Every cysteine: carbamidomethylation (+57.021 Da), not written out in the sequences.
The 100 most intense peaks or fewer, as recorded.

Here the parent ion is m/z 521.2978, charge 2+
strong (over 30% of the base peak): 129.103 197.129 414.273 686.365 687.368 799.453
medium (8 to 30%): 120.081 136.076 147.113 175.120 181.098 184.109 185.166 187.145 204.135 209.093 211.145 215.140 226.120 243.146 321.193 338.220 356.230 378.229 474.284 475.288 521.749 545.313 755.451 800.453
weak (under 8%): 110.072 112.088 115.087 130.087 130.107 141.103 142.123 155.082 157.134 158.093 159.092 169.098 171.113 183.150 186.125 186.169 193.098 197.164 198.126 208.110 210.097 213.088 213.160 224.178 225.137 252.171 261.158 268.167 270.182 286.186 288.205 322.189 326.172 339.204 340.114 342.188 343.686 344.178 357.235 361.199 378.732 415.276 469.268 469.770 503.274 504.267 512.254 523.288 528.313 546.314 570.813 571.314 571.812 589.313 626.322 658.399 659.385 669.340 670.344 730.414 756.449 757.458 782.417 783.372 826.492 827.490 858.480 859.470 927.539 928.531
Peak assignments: 112.088 imm R-NH3, 158.093 y1-NH3, 159.092 imm W, 175.120 y1, 225.137 b2-H2O, 226.120 b2-NH3, 243.146 b2, 326.172 int. LPD, 338.220 b3-H2O, 339.204 b3-NH3, 343.686 y5^2+, 356.230 b3, 357.235 b3 iso1, 361.199 y2, 474.284 y3, 475.288 y3 iso1, 512.254 int. PDLW, 589.313 y4, 669.340 y5-NH3, 670.344 y5-NH3 iso1, 686.365 y5, 687.368 y5 iso1, 782.417 y6-NH3, 799.453 y6, 800.453 y6 iso1, 927.539 y7
Rank 1: NKLPDLWR
Probability: 99%
Alternatives: n/a
Molecular formula: C48H76N14O12
Mass error: +4.2 ppm
Explained intensity: 44%
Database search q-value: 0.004
From protein: Laminin subunit alpha-3 (LAMA3, Q16787)
Position in protein: 2344-2351
Species: Homo sapiens
Observed mass: 1040.581 Da
Cleavage: one end was not made by the enzyme
Order not fixed by the main ion series: none

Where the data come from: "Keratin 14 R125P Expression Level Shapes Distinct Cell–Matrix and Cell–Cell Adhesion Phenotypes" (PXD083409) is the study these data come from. Sample source (organism): Homo sapiens. Recorded for this sample: material: integrin adhesion complexes from keratinocytes; time: 72 h culture; extract: DTBP-crosslinked integrin adhesion complex isolation, in-gel trypsin digestion. Proteins were subjected to digestion with trypsin. Data were collected on Q Exactive HF.